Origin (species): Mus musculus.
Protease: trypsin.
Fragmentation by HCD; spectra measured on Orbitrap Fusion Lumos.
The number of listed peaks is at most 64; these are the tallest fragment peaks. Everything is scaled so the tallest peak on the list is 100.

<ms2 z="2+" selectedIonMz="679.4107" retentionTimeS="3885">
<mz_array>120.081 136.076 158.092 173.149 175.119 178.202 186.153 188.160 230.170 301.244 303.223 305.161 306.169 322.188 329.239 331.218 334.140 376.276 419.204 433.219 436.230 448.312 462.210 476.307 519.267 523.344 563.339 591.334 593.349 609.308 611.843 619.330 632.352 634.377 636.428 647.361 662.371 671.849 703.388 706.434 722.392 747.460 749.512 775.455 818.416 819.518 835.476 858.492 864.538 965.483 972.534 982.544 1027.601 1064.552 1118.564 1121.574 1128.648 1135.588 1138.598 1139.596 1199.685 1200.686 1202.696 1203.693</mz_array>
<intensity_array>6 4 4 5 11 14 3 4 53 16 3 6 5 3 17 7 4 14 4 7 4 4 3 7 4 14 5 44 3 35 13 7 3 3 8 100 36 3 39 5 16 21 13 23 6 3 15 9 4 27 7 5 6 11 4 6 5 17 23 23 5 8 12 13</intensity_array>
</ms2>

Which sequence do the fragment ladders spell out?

A neutral mass of 1356.807 Da follows from the precursor at m/z 679.4107 with charge 2+.

y fragments, read from the C-terminus, starting with one water and one proton (19.018):
y1 376.276: +357.258 = K(+229.16)
y2 523.344: +147.068 = F
y3 636.428: +113.084 = L/I
y4 749.512: +113.084 = L/I
y5 864.538: +115.026 = D
y6 1027.601: +163.063 = Y
From: last y ion; to: whole peptide (MH+); difference: 330.21 = T with the terminal +229.16

Series: b; read from: N-terminus; start: a proton (1.007):
b1 331.218: +330.211 = T with the terminal +229.16
b3 609.308: +278.090 = possibly D + Y, or F + M, or M + M(+15.99)
b4 722.392: +113.084 = L/I
b5 835.476: +113.084 = L/I
b6 982.544: +147.068 = F
Remainder from the last b ion to MH+ minus water: 357.26 = K(+229.16)

Peptide matched to the spectrum: (+229.16)-TYDLLFK(+229.16), computed mass 1356.806 Da. Caveat: nothing in these steps tells L from I.

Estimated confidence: 0.99
Labelled peaks: imm. F = 120.081, imm. Y = 136.076, tag ion = 230.170, a1 = 303.223, b1 = 331.218, y1 = 376.276, y2 = 523.344, b3 = 609.308, y3 = 636.428, b4 = 722.392, y4 = 749.512, b5 = 835.476, y5 = 864.538, b6 = 982.544, y6 = 1027.601
Probably co-isolated: (+229.16)-VFDAIM(+15.99)NFR [z=2] - y1 = 175.119, y2 = 322.188, y3 = 436.230, b2 = 476.307, b3 = 591.334, b4 = 662.371, b5 = 775.455